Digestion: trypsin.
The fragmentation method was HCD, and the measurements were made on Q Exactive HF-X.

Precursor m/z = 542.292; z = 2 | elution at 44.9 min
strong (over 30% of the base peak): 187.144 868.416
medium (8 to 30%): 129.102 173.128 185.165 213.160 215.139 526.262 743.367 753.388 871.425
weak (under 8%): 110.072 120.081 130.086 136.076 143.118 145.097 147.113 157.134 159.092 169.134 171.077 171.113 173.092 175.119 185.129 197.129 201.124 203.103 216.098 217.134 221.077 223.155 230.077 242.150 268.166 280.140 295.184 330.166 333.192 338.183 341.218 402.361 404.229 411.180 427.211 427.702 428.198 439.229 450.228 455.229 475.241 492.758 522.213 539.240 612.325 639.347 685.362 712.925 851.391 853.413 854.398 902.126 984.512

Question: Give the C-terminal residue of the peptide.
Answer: Lysine (K).

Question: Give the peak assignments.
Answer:
imm(H)	110.072
y1-H2O	129.102
y1-NH3	130.086
y1	147.113
imm(W)	159.092
a2	185.165
b2	213.160
internal AHA	280.140
y2	333.192
b3	341.218
y3	404.229
internal MAHA	411.180
y7-NH3(2+)	427.702
b4-NH3	455.229
y8(2+)	492.758
y5	612.325
y6	743.367
y7-NH3	854.398
y7	871.425
y8	984.512

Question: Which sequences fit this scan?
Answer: {"VLQMAHAWK": "very strong"}
Probable co-eluting peptide: TIDNLSTYR [z=2] - y1 175.119, b2 215.139, b3 330.166, y2 338.183, y3 439.229, y4 526.262, y5 639.347, y6 753.388, y7 868.416